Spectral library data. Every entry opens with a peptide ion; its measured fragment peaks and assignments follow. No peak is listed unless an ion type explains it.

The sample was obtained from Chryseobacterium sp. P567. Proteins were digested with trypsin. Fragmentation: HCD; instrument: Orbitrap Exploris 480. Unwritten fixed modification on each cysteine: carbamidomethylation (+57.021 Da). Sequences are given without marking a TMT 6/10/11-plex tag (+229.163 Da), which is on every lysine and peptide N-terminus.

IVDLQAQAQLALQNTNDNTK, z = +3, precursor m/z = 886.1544
230.1699	100	whole tag
328.1604	17	int QAQ
343.2543	16	b1
376.2753	74	y1
477.3228	24	y2
557.3484	45	b3
591.3662	38	y3
670.4327	39	b4
706.3916	35	y4
798.4905	81	b5
869.5288	59	b6
997.5873	35	b7
1068.6217	33	b8
ID confidence: fairly high, 90%

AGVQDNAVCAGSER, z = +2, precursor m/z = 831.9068
133.0430	8	immonium C(cam)
175.1188	58	y1
230.1701	72	whole tag
273.2124	26	a1
301.2074	47	b1
358.2286	37	b2
429.3019	27	a3
431.1876	11	y4-NH3
448.2151	11	y4
457.2969	36	b3
519.2516	15	y5
585.3560	23	b4
662.2542	15	y6-NH3
679.2813	25	y6
700.3828	81	b5
778.3518	13	y7
814.4261	23	b6
822.9012	23	precursor-H2O++
823.3926	52	precursor-NH3++
849.3869	15	y8
885.4611	50	b7
946.4028	8	y9-NH3
956.5322	9	a8
963.4294	100	y9
984.5286	41	b8
1078.4579	19	y10
1144.5602	17	b9
1206.5155	32	y11
1215.5983	13	b10
1305.5900	11	y12
1362.6066	49	y13
ID confidence: high, 99%

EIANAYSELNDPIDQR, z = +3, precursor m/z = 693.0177
136.0756	93	immonium Y
175.1188	9	y1
189.0868	4	int SE-CO
199.0712	6	int SE-H2O
217.0818	9	int SE
286.1508	7	y2-NH3
303.1773	68	y2
314.6741	6	y5++
326.1707	4	int DPI
359.2128	9	b1
418.2040	9	y3
472.2968	16	b2
531.2849	5	y4
543.3334	23	b3
611.3137	5	y5-NH3
628.3408	100	y5
657.3763	73	b4
700.4186	12	a5
728.4131	91	b5
743.3669	11	y6
840.3826	5	y7-NH3
857.4097	27	y7
863.4802	5	a6
891.4757	20	b6
960.4968	13	b7-H2O
970.4935	12	y8
978.5084	10	b7
1089.5408	5	b8-H2O
1099.5363	5	y9
1107.5504	16	b8
1186.5692	12	y10
ID confidence: high, 99%

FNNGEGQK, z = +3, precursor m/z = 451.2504
169.0606	12	int GE-H2O
186.0872	10	int GQ
187.0712	8	int GE
230.1701	38	whole tag
244.1571	18	y2-NH3++
272.6684	6	y3-NH3++
349.2438	7	a1
376.2757	100	y1
377.2387	29	b1
463.2865	7	a2
487.3076	30	y2-NH3
491.2813	79	b2
504.3340	20	y2
544.3288	17	y3-NH3
561.3554	86	y3
577.3290	9	a3
605.3241	24	b3
634.3504	9	a4
644.3352	6	b4-H2O
645.3199	10	b4-NH3
662.3455	55	b4
690.3975	7	y4
763.3928	12	a5
774.3613	6	b5-NH3
791.3869	15	b5
ID confidence: high, 99%